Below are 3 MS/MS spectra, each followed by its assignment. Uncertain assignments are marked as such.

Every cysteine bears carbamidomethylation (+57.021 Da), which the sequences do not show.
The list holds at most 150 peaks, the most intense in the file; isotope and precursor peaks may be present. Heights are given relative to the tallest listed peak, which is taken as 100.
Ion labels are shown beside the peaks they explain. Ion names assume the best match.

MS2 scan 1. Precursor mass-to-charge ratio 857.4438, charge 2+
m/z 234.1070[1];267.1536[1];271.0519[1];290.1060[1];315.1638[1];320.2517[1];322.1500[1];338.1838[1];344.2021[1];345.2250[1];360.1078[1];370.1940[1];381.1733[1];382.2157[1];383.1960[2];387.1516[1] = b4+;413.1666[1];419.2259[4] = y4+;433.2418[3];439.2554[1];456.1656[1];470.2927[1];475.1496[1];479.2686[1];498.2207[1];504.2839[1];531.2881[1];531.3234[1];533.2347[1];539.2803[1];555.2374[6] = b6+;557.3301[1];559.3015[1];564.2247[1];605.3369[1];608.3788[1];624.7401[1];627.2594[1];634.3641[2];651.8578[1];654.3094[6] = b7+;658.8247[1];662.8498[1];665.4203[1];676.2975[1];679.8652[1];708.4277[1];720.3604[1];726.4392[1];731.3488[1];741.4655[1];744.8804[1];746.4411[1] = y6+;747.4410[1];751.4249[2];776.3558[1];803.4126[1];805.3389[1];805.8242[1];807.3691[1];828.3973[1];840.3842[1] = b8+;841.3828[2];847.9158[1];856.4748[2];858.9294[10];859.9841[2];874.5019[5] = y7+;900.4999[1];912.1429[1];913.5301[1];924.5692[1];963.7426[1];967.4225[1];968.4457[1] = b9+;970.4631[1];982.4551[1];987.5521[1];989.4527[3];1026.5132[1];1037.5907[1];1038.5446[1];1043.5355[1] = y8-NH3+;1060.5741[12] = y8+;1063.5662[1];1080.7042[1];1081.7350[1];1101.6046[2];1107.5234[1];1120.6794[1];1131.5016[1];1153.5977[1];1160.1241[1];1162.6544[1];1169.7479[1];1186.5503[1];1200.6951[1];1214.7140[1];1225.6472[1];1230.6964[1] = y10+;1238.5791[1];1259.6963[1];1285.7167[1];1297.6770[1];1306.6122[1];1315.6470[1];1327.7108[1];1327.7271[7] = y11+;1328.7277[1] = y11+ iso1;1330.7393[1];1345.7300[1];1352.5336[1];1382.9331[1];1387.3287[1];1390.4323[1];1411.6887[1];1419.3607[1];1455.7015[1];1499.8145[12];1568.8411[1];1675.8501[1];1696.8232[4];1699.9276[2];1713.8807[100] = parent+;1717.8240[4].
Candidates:
#1 VGDDPAVWQLK[hydroxyisobutyryl]NSAK (confidence 40%)

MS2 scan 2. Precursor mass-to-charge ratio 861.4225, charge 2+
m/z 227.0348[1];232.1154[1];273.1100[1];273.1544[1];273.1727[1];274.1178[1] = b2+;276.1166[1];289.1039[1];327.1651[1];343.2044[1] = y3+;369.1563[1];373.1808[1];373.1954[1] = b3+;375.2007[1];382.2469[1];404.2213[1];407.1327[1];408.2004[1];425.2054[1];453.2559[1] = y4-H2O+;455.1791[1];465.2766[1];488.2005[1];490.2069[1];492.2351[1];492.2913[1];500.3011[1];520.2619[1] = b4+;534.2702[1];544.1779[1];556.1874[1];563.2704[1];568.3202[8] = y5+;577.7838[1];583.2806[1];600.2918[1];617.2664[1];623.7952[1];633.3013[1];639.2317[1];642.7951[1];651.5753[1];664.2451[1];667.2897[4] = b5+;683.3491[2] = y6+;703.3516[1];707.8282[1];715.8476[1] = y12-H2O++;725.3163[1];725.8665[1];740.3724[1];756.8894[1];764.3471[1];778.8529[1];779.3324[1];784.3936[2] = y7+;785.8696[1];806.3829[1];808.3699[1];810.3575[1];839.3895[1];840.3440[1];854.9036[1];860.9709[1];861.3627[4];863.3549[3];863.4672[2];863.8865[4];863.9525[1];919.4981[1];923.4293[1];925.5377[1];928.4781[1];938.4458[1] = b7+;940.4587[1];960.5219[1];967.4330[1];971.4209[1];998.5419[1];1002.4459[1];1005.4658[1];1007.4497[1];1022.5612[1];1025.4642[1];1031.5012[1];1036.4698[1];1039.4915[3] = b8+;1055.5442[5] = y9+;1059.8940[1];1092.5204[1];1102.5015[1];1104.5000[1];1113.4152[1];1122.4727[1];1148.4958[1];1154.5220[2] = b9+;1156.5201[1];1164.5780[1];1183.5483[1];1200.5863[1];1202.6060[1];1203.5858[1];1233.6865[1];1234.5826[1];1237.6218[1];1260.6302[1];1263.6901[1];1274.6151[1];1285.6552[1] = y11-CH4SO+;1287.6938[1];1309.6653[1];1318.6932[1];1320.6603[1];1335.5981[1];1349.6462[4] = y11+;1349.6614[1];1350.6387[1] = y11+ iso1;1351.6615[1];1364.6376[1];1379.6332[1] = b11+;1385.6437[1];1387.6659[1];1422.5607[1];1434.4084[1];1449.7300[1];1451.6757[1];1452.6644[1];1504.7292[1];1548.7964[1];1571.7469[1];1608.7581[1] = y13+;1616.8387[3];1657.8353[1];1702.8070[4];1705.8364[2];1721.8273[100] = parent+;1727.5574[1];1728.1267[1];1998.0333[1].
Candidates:
#1 LCVFM[Oxidation]GK[hydroxyisobutyryl]TDPQAPR (confidence 90%)
Intensity explained: 63%
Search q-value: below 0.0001
Order not shown by the fragments: G6-K7, P10-Q11, A12-R14

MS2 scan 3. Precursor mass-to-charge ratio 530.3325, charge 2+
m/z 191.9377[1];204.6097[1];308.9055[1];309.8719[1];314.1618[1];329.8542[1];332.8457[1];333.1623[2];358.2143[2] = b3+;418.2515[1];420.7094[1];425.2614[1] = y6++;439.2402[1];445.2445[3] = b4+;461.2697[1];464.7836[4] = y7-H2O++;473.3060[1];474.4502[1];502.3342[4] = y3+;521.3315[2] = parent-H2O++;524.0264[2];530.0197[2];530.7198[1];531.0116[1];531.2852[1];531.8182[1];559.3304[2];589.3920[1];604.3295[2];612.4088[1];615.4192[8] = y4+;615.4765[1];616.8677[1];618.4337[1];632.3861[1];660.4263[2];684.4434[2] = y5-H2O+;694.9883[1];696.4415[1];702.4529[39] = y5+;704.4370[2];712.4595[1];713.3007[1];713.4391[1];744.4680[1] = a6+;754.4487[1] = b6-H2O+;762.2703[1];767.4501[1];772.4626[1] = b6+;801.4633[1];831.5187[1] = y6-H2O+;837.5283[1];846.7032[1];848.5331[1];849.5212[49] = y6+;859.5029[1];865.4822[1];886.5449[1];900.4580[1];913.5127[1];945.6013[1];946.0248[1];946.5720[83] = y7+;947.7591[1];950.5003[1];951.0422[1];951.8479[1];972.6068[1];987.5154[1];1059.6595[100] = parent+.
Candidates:
#1 LPFSIK[hydroxyisobutyryl]IR (confidence 90%)
Intensity explained: 86%
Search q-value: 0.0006
Organism: Mus musculus
Order not shown by the fragments: I7-R8

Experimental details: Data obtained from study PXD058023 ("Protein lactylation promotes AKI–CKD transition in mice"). Organism: Mus musculus. Proteins were digested with trypsin. What were the spectra measured on? timsTOF Pro. The peak lists were processed by MaxQuant, which moves fragments of known charge to their 1+ m/z.